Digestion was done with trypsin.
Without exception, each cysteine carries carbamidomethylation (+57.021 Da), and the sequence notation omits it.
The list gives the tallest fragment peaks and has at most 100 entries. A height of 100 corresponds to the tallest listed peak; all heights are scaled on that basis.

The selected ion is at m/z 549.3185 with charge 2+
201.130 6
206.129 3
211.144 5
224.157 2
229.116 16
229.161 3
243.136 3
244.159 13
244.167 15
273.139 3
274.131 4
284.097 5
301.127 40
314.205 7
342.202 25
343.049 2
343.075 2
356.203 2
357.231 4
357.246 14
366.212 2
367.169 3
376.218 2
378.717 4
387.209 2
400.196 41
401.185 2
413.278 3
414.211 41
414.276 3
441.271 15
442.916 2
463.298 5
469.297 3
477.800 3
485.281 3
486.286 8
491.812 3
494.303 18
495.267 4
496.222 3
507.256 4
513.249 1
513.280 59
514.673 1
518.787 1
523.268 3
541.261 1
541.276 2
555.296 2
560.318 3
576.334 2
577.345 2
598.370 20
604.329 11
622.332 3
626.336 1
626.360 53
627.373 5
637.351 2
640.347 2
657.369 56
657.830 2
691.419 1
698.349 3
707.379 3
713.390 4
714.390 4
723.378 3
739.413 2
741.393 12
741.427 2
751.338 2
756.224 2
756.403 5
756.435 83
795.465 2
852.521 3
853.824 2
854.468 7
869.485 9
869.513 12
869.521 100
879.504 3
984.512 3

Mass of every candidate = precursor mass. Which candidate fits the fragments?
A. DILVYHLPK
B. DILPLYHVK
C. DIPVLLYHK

It's A: DILVYHLPK.

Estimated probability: 0.99
Fragment matches:
a(2)	201.13
int. LP	211.14
b(2)	229.12
y(2)	244.17
int. YH	301.13
a(3)	314.21
b(3)	342.20
y(3)	357.25
int. LVY	376.22
y(6)++	378.72
int. VYH	400.20
a(4)	413.28
int. YHL	414.21
b(4)	441.27
y(8)++	491.81
y(4)	494.30
int. LVYH	513.28
a(5)	576.33
b(5)	604.33
y(5)-NH3	640.35
y(5)	657.37
a(6)	713.39
b(6)-H2O	723.38
y(6)-NH3	739.41
b(6)	741.39
y(6)	756.44
y(7)-NH3	852.52
b(7)	854.47
y(7)	869.52